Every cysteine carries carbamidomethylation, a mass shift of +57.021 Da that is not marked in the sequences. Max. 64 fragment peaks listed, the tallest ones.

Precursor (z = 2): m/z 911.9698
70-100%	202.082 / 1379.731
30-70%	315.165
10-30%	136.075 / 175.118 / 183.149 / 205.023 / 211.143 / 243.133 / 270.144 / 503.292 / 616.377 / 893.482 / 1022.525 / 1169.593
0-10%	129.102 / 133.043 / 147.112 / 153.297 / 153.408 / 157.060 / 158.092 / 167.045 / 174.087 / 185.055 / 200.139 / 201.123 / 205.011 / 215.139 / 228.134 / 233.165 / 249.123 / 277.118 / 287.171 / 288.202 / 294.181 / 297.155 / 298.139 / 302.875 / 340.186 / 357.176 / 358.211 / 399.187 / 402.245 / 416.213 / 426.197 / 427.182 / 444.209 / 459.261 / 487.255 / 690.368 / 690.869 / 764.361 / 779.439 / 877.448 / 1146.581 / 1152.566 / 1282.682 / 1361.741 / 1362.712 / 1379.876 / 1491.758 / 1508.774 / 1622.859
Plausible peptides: no reliable match
Observed mass: 1821.925 Da

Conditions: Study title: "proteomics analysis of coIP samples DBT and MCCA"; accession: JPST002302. The sample is from Mus musculus. Digested with trypsin. Fragment spectra were generated by HCD and measured on Q Exactive.